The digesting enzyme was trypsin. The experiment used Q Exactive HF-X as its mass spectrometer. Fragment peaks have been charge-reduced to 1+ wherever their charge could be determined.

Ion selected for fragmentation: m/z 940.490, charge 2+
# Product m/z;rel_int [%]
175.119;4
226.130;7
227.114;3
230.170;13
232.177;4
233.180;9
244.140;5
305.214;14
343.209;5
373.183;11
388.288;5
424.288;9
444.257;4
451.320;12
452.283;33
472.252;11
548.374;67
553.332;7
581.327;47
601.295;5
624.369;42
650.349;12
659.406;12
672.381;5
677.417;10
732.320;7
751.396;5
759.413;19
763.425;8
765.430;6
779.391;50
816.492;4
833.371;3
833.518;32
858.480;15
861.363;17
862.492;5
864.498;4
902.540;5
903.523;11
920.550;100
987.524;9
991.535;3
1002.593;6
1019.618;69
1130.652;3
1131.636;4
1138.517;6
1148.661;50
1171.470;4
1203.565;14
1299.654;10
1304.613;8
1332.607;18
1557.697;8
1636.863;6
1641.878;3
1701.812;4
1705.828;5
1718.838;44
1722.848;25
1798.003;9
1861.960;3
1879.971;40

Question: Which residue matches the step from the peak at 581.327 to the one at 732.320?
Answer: The step is 150.993; cysteine (C) with trioxidation has residue mass 150.994 and matches it.

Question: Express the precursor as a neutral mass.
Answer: Applying (m/z − 1.00728) × 2 yields 1878.965 Da.

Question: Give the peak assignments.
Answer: 451.320: y1 +K[TMTpro], 548.374: y2 +P, 677.417: y3 +E, 833.518: y4 +R, 920.550: y5 +S, 1019.618: y6 +V, 1148.661: y7 +E, 1299.654: y8 +C[Trioxidation], 452.283: b1 +[TMTpro]-F, 581.327: b2 +E, 732.320: b3 +C[Trioxidation], 861.363: b4 +E, 1203.565: b7 +VSR, 1332.607: b8 +E, 659.406: y3-H2O, 816.492: y4-NH3, 902.540: y5-H2O, 903.523: y5-NH3, 1002.593: y6-NH3, 1130.652: y7-H2O, 1131.636: y7-NH3, 424.288: a1, 553.332: a2, 833.371: a4, 1304.613: a8, 1879.971: precursor, 226.130: internal SR-H2O, 244.140: internal SR, 343.209: internal VSR, 373.183: internal SRE, 472.252: internal EVSR, 305.214: tag ion

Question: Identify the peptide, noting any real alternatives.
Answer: [TMTpro]-FEC[Trioxidation]EVSREPK[TMTpro], probability 0.90

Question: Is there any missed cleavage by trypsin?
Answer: 1 missed: after R7.

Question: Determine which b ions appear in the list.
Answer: b1, b2, b3, b4, b7 and b8.

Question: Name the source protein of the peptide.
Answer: Titin (TTN, Q8WZ42), residues 12786 to 12795.